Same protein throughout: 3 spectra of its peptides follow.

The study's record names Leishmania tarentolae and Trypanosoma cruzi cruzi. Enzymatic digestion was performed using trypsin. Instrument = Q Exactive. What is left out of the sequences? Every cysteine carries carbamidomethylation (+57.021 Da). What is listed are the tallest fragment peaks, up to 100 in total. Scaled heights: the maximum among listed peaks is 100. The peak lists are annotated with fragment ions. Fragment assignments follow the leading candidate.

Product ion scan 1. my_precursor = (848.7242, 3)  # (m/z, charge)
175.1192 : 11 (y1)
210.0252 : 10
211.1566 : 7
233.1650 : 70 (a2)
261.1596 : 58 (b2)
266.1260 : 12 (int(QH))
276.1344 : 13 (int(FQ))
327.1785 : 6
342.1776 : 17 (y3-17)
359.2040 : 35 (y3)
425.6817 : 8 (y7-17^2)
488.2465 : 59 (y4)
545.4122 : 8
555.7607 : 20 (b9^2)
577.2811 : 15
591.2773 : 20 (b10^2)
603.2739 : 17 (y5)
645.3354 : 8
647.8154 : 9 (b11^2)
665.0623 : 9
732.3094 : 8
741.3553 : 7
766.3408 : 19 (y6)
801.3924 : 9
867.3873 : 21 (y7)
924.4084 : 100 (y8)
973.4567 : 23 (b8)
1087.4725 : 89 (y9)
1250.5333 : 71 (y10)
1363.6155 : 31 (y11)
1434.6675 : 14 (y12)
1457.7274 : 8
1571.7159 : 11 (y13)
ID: LFFQHQGDHALYYGTYDEPSR, probability 0.99

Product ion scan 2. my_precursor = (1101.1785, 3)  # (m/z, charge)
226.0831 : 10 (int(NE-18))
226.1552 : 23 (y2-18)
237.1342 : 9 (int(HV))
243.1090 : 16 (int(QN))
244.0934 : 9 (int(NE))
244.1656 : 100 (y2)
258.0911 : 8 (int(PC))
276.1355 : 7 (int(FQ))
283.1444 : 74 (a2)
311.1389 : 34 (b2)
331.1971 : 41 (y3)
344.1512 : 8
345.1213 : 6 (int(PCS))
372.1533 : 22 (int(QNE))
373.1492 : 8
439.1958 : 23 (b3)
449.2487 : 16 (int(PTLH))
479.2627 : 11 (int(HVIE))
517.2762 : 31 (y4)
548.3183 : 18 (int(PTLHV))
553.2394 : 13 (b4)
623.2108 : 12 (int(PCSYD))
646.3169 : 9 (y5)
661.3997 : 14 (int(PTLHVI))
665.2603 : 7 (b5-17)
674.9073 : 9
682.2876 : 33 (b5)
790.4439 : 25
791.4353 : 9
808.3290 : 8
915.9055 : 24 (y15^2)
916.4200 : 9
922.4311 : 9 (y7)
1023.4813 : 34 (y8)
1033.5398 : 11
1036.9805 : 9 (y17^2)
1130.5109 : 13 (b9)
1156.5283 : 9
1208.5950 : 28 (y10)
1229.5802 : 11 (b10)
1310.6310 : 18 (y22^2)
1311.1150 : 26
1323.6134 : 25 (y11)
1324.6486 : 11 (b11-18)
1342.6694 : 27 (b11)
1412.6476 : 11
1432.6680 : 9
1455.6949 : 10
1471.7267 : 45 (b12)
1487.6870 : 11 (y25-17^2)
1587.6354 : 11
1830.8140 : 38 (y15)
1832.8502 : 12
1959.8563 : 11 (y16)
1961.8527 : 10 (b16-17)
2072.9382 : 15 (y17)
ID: YFQNEPTLHVIEPCSYDGKTEFEWSPK, probability 0.99

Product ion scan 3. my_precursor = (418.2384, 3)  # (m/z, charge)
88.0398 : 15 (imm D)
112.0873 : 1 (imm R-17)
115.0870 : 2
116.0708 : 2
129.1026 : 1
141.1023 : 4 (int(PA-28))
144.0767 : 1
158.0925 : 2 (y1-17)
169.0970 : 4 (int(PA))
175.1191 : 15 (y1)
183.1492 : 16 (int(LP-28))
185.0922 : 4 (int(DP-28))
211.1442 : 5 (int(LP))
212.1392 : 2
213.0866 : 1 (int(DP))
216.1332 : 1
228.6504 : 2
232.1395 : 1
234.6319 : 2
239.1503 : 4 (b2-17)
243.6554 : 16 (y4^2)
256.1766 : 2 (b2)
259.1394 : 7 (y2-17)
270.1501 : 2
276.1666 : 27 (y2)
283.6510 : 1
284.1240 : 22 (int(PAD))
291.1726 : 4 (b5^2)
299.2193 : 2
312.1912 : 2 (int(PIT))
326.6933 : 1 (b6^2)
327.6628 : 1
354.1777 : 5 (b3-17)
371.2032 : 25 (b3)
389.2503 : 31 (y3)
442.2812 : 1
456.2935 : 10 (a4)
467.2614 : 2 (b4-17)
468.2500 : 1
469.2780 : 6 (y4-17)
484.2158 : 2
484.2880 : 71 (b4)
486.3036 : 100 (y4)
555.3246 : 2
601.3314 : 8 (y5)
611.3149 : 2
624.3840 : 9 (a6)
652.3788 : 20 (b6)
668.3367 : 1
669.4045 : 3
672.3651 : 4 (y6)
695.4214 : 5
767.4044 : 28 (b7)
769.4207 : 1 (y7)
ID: VRDLPADPITR, probability 0.99

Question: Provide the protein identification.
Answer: Ribosomal protein S8 (LtaPh_1808100, A0A640KDX6, Leishmania tarentolae).

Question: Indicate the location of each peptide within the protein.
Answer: VRDLPADPITR (120-130), LFFQHQGDHALYYGTYDEPSR (131-151), YFQNEPTLHVIEPCSYDGKTEFEWSPK (232-258).

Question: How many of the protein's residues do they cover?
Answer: Of 305 residues, they cover 59 (19%).